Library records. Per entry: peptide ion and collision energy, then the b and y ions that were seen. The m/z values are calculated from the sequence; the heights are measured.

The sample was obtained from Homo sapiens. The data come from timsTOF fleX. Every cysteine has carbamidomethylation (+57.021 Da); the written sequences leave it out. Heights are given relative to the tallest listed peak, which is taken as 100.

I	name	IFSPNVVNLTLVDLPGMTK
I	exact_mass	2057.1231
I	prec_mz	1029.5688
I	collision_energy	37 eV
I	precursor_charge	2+
No.|m/e|RA|Ion
1|261.160|38|b2
2|379.201|58|y3
3|533.275|83|y5
4|559.287|100|b5
5|646.359|37|y6
6|658.356|41|b6
7|757.424|24|b7
8|761.386|63|y7
9|860.455|21|y8
10|973.539|51|y9
11|1074.586|17|y10
12|1301.713|40|y12
13|1400.782|29|y13

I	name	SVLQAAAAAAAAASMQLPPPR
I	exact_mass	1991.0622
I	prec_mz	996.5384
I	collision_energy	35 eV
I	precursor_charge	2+
No.|m/e|RA|Ion
1|369.224|33|y3
2|428.250|45|b4
3|783.436|42|b9
4|838.460|65|y7
5|996.530|93|y9
6|996.547|100|b12
7|1209.641|39|y12
8|1285.657|78|b15

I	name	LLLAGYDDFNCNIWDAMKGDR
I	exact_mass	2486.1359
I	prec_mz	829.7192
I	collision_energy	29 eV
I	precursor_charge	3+
No.|m/e|RA|Ion
1|340.259|83|b3
2|631.381|51|b6
3|813.861|100|y13++
4|928.888|95|y15++
5|1038.931|39|y17++
6|1074.449|47|y18++